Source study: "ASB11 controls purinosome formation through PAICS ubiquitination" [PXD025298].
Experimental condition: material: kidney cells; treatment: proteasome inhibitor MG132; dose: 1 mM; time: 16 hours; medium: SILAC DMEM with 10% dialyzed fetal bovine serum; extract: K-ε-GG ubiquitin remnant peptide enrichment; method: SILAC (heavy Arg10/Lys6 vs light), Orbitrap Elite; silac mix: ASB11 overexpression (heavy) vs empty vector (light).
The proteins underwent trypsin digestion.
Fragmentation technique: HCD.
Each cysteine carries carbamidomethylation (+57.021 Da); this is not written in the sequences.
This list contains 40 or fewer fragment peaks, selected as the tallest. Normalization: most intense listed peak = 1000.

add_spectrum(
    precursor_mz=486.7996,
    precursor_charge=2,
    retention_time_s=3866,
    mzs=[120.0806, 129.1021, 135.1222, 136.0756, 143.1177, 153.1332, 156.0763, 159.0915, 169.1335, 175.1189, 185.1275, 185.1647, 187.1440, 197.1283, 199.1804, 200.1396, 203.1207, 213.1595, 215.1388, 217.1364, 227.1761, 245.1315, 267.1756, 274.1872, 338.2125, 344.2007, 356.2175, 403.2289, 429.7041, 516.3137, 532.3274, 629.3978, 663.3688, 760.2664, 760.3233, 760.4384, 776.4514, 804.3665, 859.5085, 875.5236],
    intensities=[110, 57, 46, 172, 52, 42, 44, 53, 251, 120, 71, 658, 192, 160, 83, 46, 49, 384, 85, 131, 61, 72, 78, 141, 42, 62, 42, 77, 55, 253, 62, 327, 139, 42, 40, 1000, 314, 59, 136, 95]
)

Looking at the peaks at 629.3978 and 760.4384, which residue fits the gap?
gap=131.0406; residue=methionine (M); residue mass=131.0405

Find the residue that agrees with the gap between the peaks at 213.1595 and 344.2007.
gap=131.0412; residue=methionine (M); residue mass=131.0405

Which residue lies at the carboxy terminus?
Arginine, written R.

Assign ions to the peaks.
* 175.12 = y1
* 274.19 = y2
* 403.23 = y3
* 516.31 = y4
* 629.40 = y5
* 760.44 = y6
* 859.51 = y7
* 213.16 = b2
* 344.20 = b3
* 185.16 = a2
* 199.18 = internal LL-CO
* 217.14 = internal ML-CO
* 227.18 = internal LL
* 245.13 = internal ML
* 338.21 = internal LLE-H2O
* 356.22 = internal LLE

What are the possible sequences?
LVMLLEVR
Estimated probability: 0.99

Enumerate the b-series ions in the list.
b2 and b3.

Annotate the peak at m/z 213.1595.
The peak at m/z 213.1595 is the ion b2, which here means the first 2 residues (LV), charge 1+.

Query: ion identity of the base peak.
Ion y6 is the peak at m/z 760.4384: the last 6 residues (MLLEVR), charge 1+.